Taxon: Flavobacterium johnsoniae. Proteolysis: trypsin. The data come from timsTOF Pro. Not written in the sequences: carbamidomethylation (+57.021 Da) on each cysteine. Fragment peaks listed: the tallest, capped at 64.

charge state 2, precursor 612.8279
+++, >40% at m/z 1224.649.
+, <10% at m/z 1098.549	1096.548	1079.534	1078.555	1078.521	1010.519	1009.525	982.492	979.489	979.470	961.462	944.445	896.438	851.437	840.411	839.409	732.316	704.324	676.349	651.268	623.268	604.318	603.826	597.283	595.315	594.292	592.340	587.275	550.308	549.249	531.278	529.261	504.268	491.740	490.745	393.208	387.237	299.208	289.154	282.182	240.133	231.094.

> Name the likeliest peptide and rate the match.
KSLGYATQ(+0.98)EVK 98%

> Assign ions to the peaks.
504.268 = y4 | 603.826 = prec-H2O 2+ | 604.318 = prec-NH3 2+ | 676.349 = y6 | 839.409 = y7 | 896.438 = y8 | 961.462 = b9-H2O | 979.470 = b9 | 1009.525 = y9 | 1078.555 = b10 | 1079.534 = y10-NH3 | 1096.548 = y10 | 1224.649 = prec

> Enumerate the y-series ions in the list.
y4, y6, y7, y8, y9 and y10.

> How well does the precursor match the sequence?
Calculated m/z 612.8272 implies an error of +1.2 ppm.

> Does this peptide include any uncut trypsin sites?
The enzyme failed to cut after K1, giving a count of 1.

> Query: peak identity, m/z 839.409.
The ion y7 gives the peak at m/z 839.409; it corresponds to the last 7 residues (YATQEVK), charge 1+.